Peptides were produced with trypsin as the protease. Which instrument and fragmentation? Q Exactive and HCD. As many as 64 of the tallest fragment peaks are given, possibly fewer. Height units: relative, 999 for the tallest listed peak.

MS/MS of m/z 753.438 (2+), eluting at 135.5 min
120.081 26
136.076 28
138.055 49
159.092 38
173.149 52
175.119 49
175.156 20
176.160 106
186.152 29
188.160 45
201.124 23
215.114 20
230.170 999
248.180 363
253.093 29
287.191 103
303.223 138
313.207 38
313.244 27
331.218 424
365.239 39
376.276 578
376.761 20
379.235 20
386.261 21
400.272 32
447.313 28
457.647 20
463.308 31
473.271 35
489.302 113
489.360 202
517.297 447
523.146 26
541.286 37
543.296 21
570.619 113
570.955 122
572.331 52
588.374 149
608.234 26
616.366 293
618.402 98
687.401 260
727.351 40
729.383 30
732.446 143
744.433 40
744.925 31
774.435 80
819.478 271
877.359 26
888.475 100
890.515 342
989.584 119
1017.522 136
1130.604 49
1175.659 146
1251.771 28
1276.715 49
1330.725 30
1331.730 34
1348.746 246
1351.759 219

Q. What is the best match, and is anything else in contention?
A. (tmt)-TWVASNEIK(tmt)
Match probability: 99%

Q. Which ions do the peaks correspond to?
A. y(1) = 376.276, y(2) = 489.360, y(3) = 618.402, y(4) = 732.446, y(5) = 819.478, y(6) = 890.515, y(7) = 989.584, y(8) = 1175.659, b(1) = 331.218, b(2) = 517.297, b(3) = 616.366, b(4) = 687.401, b(5) = 774.435, b(6) = 888.475, b(7) = 1017.522, b(8) = 1130.604, a(1) = 303.223, a(2) = 489.302, a(3) = 588.374, precursor-H2O²⁺ = 744.433, precursor-NH3²⁺ = 744.925, imm W = 159.092, intact tag = 230.170

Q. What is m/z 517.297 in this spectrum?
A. Ion b(2) is the peak at m/z 517.297: the first 2 residues (TW), charge 1+.

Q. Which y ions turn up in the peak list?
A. y1, y2, y3, y4, y5, y6, y7 and y8.

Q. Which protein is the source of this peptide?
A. CCR4-NOT transcription complex subunit 3 (CNOT3, O75175), residues 64 to 72.